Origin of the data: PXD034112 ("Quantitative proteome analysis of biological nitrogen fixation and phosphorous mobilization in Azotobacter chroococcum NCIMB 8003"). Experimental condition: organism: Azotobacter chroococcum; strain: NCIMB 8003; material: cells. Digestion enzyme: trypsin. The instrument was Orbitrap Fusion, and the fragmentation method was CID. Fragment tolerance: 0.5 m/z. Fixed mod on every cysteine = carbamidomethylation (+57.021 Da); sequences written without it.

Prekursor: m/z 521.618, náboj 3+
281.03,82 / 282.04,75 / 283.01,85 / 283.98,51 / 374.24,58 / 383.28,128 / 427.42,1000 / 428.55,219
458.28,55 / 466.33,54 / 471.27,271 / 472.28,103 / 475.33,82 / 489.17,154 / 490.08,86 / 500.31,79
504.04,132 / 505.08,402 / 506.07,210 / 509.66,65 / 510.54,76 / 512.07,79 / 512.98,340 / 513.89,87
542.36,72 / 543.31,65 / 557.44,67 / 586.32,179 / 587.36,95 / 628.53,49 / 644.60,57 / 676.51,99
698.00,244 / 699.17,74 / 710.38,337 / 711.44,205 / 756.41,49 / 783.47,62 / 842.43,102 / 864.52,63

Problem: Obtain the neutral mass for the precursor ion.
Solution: Take the m/z, subtract 1.00728, multiply what remains by 3, and you get 1561.832 Da.

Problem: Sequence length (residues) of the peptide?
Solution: 15 amino acid residues.

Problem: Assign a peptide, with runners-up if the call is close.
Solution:
  VLEEAPAPGIDPQAR, 99%

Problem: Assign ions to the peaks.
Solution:
- 374.24: y_3
- 427.42: y_8^2
- 471.27: y_4 or b_4
- 489.17: b_10^2
- 542.36: b_5
- 586.32: y_5
- 710.38: b_7
- 756.41: y_7
- 864.52: b_9

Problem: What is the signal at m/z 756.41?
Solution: The peak at m/z 756.41 is assigned to y_7, which represents the last 7 residues (GIDPQAR), charge 1+.

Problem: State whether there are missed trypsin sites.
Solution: None.